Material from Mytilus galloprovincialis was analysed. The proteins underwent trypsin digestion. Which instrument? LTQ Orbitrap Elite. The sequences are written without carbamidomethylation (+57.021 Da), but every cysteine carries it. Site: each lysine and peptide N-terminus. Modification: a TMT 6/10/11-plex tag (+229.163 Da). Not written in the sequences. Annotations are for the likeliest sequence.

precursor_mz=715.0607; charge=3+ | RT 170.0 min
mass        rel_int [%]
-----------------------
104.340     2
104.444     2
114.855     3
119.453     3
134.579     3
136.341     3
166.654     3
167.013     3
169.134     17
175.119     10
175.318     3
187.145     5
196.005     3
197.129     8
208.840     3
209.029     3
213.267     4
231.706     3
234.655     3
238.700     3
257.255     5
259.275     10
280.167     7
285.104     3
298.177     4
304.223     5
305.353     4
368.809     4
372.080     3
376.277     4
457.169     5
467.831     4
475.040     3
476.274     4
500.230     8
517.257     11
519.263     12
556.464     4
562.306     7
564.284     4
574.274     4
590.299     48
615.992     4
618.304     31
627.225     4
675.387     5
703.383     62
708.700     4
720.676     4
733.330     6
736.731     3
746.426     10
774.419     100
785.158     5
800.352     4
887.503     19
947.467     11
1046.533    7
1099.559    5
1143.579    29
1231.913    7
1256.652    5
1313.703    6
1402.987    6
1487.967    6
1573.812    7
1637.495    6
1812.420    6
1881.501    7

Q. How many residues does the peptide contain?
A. It contains 18 residues.

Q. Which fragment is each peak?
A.
169.13: int PV-CO
175.12: y1
197.13: int PV
280.17: int PVT-H2O
298.18: int PVT
500.23: y4-NH3
517.26: y4
519.26: b3
562.31: a4
590.30: b4
618.30: y5
675.39: a5
703.38: b5
733.33: y6
746.43: a6
774.42: b6
887.50: b7
947.47: y8
1046.53: y9
1143.58: y10

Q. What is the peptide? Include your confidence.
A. DSSALAILPVTLDTPMNR - 99%